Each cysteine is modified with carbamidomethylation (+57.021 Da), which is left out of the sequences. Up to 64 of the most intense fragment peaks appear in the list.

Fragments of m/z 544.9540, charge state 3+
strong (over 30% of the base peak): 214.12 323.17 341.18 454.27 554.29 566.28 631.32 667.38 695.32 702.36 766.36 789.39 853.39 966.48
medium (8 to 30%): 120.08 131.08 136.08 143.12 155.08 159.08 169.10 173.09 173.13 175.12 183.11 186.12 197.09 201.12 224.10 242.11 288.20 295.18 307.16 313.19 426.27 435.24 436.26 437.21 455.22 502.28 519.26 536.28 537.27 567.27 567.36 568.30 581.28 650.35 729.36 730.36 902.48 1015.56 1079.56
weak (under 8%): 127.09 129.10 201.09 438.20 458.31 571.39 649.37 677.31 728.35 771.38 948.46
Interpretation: VNPGSVILSAEMM[Oxidation]LR (confidence 0.95)
Molecular formula: C69H121N19O22S2 | Explained intensity: 81% | Bonds covered: 10 of 14 | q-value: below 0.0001 | Taxon: Photorhabdus laumondii
Fragment assignments: 175.12 -> y1 +R, 288.20 -> y2 +L, 435.24 -> y3 +M[Oxidation], 566.28 -> y4 +M, 695.32 -> y5 +E, 766.36 -> y6 +A, 853.39 -> y7 +S, 966.48 -> y8 +L, 1079.56 -> y9 +I, 214.12 -> b2 +VN, 554.29 -> b6, 667.38 -> b7 +I, 502.28 -> y4-64, 631.32 -> y5-64, 677.31 -> y5-18, 702.36 -> y6-64, 789.39 -> y7-64, 902.48 -> y8-64, 948.46 -> y8-18, 1015.56 -> y9-64, 197.09 -> b2-17, 437.21 -> b5-18, 438.20 -> b5-17, 536.28 -> b6-18, 537.27 -> b6-17, 649.37 -> b7-18, 650.35 -> b7-17, 186.12 -> a2, 127.09 -> PG-28 internal, 131.08 -> SA-28 internal, 155.08 -> PG internal, 159.08 -> SA internal, 173.09 -> AE-28 internal, 173.13 -> LS-28 internal, 183.11 -> LS-18 internal, 201.09 -> AE internal, 201.12 -> LS internal, 224.10 -> PGS-18 internal, 242.11 -> PGS internal, 341.18 -> PGSV internal, 454.27 -> PGSVI internal, 567.36 -> PGSVIL internal, 567.27 -> y4 13C

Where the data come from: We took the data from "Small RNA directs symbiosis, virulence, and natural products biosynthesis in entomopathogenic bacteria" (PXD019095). The sample was prepared from Photorhabdus laumondii. Cell pellets lysed in deoxycholate buffer, reduced with TCEP, alkylated with chloroacetamide, trypsin digested, desalted on C18 spin columns; nanoLC C18 30 min gradient on Q Exactive Plus, label-free quantification. Peptides were produced with trypsin as the protease.